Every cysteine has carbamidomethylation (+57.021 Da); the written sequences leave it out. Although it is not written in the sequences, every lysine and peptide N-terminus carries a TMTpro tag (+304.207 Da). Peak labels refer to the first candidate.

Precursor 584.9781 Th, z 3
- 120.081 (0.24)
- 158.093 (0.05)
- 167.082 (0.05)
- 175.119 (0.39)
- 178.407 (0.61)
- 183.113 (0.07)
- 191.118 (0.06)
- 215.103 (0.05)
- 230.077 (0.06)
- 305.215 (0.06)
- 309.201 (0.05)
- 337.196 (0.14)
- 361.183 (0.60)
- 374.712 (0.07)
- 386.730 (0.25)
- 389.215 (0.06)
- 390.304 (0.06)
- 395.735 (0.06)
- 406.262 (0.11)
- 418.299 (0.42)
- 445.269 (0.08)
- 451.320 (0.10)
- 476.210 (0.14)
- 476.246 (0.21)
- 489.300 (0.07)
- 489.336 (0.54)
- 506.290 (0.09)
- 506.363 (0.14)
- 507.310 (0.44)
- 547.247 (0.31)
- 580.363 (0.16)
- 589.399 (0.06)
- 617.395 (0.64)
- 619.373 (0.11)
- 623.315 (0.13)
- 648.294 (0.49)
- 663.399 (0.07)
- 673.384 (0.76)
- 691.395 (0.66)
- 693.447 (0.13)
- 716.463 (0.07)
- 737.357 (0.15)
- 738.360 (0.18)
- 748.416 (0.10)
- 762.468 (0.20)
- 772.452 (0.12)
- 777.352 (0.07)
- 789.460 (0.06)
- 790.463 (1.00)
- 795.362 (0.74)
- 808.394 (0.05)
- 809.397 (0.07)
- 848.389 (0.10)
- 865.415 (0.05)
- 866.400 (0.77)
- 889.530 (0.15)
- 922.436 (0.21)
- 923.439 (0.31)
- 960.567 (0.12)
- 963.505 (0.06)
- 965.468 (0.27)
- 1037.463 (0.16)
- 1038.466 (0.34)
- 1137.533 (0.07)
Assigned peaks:
- F immonium, 120.08
- y1-17, 158.09
- y1, 175.12
- internal-DGG, 230.08
- intact tag, 305.22
- y3, 389.22
- a1, 390.30
- b1, 418.30
- y4, 476.25
- b2, 489.34
- a3, 589.40
- b3, 617.40
- y5, 623.32
- b4, 716.46
- y6, 737.36
- y7, 808.39
- y8-17, 848.39
- y8, 865.42
- y9, 922.44
- y10, 1037.46
Shortlist:
* LAQVDGGANFSVDR	0.99
Chemical formula: C69[13C]7H122N20[15N]2O25; Monoisotopic mass: 1751.9127 Da; Backbone bonds with an ion: 12 of 13; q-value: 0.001; Measured neutral mass: 1751.912 Da; Specificity: one end was not made by the enzyme; Order not fixed by the main ion series: V12-D13

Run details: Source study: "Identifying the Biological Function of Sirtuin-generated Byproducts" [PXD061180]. The sample was taken from Homo sapiens. The sample: strain: HCT116; material: cell lysate; extract: soluble fraction after 48-58 °C heat gradient; multiplexed treatments: water control, O-acetyl-ADP-ribose, ADP-ribose, nicotinamide, NAD, AMP (1 mM each). Enzyme used for proteolysis: trypsin. Measured on Orbitrap Fusion Lumos (HCD).